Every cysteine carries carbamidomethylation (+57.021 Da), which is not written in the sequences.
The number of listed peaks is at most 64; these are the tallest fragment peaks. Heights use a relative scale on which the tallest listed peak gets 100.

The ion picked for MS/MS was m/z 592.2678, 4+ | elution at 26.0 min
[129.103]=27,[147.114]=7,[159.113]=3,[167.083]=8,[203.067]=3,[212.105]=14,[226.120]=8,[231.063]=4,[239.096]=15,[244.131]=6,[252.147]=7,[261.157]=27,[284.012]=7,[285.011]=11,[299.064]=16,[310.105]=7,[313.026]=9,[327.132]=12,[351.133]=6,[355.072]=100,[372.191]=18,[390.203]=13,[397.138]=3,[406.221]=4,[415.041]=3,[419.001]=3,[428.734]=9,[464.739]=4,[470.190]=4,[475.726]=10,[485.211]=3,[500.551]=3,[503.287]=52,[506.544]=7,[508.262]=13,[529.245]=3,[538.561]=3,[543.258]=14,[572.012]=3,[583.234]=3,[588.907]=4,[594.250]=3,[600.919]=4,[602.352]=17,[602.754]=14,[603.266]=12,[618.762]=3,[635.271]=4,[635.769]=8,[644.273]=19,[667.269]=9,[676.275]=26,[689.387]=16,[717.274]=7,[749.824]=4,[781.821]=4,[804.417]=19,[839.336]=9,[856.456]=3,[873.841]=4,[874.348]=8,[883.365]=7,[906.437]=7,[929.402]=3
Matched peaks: 147.114 y1, 261.157 y2, 390.203 y3, 503.287 y4, 252.147 y4²⁺, 602.352 y5, 689.387 y6, 804.417 y7, 508.262 y9²⁺, 231.063 b2, 717.274 b6, 602.754 b10²⁺, 676.275 b11²⁺, 781.821 b13²⁺, 839.336 b14²⁺, 588.907 b15³⁺, 129.103 y1-H2O, 244.131 y2-NH3, 372.191 y3-H2O, 470.190 b4-H2O, 929.402 b8-NH3, 594.250 b10-NH3²⁺, 667.269 b11-H2O²⁺, 873.841 b15-H2O²⁺, 874.348 b15-NH3²⁺, 203.067 a2, 212.105 int(PN), 327.132 int(PND)
Top candidate: DDKENDKTEEM[Oxidation]PNDSVLENK - high
Chemical formula: C94H152N26O43S | Monoisotopic mass: 2365.0227 Da | Precursor error: +8.2 ppm | Bond coverage: 11 of 19 | Protein match: Nuclear autoantigenic sperm protein (NASP, P49321) | Position in protein: 483-502 | Taxon: Homo sapiens | Observed mass: 2365.042 Da | Residues whose order the peaks leave open: K3-D6, K7-E10, P12-N13

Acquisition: The sample was taken from Homo sapiens. The experiment used HCD for fragmentation.